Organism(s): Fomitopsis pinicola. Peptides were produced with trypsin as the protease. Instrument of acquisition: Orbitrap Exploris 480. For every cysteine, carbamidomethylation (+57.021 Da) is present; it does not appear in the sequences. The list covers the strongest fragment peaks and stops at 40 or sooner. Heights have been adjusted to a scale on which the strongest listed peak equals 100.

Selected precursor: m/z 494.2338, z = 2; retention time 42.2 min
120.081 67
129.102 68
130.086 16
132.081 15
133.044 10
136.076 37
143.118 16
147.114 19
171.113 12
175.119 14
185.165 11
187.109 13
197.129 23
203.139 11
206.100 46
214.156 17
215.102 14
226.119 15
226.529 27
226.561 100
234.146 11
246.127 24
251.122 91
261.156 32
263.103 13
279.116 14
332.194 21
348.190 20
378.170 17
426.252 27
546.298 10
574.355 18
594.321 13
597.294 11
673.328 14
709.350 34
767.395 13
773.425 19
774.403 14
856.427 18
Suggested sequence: MFDVYANK (high)
Modified residues: none; Mass error: -0.1 ppm; Share of listed intensity explained: 44%; From protein: Alanine--tRNA ligase (ALA1, S8E422); Precursor neutral mass: 986.453 Da; Residues the ladder does not order: V4-Y5
Ion assignments:
120.081	imm. F
129.102	y1-H2O+
130.086	y1-NH3+
136.076	imm. Y
147.114	y1+
251.122	a2+
261.156	y2+
279.116	b2+
332.194	y3+
594.321	y5+
709.350	y6+
856.427	y7+